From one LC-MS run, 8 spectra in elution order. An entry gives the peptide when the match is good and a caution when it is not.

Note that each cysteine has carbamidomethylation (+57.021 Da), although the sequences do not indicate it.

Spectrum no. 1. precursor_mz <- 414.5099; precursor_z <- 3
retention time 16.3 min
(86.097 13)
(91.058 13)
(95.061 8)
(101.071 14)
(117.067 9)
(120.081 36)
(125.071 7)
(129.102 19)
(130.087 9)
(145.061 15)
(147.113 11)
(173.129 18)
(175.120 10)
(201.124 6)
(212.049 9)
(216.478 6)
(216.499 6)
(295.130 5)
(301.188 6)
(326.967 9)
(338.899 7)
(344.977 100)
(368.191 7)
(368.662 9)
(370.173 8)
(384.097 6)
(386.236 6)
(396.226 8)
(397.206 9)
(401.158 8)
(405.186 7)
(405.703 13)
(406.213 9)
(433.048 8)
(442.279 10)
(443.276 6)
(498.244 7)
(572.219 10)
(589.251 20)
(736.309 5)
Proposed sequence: unidentified

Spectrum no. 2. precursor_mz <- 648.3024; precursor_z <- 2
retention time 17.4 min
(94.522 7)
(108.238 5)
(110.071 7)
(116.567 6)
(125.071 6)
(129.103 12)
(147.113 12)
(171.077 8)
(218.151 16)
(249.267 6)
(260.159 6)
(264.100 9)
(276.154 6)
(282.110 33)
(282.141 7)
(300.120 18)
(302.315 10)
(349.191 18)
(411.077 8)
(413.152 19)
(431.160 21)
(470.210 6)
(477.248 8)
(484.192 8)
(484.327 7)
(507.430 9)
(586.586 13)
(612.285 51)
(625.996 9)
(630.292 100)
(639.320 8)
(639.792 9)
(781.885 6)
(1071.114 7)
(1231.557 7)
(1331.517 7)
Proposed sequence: unknown

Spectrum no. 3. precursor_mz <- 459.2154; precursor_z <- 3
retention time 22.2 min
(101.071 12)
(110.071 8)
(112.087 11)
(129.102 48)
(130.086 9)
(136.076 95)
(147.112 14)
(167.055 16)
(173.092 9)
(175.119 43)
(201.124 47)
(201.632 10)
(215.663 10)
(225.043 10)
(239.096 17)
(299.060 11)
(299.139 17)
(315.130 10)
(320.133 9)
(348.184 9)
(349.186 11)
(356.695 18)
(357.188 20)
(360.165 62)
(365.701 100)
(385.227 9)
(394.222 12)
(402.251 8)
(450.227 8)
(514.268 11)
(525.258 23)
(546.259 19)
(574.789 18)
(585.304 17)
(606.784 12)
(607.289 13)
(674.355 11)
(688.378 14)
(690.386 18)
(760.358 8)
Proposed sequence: YYM[+15.9949]DLKENQR
Probability: 0.99
Elemental formula: C59H90N16O20S
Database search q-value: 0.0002
Protein: Transcriptional activator protein Pur-alpha (Pura, P42669)
Assigned peaks: imm(Q) 101.071, imm(R-NH3) 112.087, imm(Y) 136.076, y1 175.119, a2 299.139, y6++ 394.222, y8++ 525.258, y4 546.259, y9-CH4SO++ 574.789, y9++ 606.784, y9++ isotope 607.289, y5 674.355

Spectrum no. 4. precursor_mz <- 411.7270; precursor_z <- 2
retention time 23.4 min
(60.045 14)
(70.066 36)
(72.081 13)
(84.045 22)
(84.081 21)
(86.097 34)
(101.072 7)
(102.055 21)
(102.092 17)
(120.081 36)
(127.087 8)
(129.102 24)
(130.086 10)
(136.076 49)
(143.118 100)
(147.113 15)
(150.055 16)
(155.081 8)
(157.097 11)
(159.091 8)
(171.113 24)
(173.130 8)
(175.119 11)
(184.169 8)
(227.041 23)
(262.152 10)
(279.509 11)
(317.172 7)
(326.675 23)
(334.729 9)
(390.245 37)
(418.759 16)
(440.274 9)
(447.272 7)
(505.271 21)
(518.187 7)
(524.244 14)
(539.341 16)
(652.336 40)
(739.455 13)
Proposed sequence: GIFDSRK
Probability: 0.65
Alternative assignments: other (confidence 0.35)
Assigned peaks: imm(S) 60.045, imm(K-NH3) 84.081, imm(L/I) 86.097, imm(F) 120.081, y1-H2O 129.102, y1-NH3 130.086, a2 143.118, y1 147.113, b2 171.113, y5++ 326.675, y3 390.245, y4 505.271, y5 652.336

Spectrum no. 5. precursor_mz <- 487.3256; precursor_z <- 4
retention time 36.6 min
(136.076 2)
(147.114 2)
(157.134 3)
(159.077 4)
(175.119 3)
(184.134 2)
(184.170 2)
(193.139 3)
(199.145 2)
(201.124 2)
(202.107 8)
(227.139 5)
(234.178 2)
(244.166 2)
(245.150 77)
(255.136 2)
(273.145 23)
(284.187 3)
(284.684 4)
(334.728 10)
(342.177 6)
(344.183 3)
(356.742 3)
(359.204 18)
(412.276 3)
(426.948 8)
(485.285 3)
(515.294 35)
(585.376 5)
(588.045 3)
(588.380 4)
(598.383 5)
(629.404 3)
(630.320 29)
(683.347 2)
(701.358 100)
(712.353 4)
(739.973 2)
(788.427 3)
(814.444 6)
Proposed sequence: no reliable match

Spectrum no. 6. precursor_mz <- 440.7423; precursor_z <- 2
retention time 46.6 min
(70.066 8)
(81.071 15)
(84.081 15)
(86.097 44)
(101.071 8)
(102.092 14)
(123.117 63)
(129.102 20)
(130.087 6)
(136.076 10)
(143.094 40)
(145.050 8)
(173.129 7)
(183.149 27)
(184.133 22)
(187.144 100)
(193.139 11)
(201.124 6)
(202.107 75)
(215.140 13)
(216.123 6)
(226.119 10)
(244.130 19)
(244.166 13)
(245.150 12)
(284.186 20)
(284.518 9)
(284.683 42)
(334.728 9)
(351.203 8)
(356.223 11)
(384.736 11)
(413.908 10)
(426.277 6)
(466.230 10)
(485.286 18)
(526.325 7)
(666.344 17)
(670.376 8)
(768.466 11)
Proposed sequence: TLSIDKGF
Probability: 0.90
Elemental formula: C40H65N9O13
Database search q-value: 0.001
Protein: ATP-dependent 6-phosphofructokinase, liver type (Pfkl, P12382)
Assigned peaks: imm(K-NH3) 84.081, imm(L/I) 86.097, a2 187.144, b2 215.140, y3 351.203, y4 466.230, y6 666.344

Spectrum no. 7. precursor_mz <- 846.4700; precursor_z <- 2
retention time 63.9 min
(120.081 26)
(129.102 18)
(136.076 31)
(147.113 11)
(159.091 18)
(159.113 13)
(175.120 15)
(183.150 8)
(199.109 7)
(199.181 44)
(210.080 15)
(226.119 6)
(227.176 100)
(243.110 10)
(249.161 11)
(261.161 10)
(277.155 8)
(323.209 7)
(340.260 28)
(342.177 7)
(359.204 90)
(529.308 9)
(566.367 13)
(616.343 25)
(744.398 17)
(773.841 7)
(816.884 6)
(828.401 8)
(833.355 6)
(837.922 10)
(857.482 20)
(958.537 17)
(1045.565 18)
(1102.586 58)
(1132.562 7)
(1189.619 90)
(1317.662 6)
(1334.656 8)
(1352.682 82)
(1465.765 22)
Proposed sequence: LLIYSGSTLQSGIPSR
Probability: 0.99
Elemental formula: C75H126N20O24
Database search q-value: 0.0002
Assigned peaks: imm(Y) 136.076, y1 175.120, a2 199.181, b2 227.176, internal IY-CO 249.161, internal IY 277.155, b3 340.260, y3-NH3 342.177, y3 359.204, y5 529.308, y6 616.343, y7 744.398, y8 857.482, y9 958.537, y10 1045.565, y11 1102.586, y12 1189.619, y13 1352.682, y14 1465.765

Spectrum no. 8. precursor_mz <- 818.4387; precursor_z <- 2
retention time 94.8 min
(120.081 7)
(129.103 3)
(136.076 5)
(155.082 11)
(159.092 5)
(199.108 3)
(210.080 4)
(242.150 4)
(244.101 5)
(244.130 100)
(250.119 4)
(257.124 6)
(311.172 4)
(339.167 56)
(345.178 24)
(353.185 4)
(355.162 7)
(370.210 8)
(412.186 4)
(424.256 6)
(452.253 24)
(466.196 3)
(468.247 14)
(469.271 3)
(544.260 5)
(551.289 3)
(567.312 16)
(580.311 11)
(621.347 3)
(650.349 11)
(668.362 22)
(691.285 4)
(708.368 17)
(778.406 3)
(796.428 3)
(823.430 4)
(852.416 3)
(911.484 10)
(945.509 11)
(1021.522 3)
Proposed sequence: unknown

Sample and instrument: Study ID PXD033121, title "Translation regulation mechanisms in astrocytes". Source organism: Mus musculus. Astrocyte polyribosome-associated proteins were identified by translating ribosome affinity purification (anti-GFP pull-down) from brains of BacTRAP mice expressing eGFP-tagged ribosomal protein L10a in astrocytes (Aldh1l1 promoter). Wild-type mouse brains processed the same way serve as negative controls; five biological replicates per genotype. The protein sample was treated with trypsin for digestion. Acquisition details: instrument Q Exactive HF, fragmentation HCD.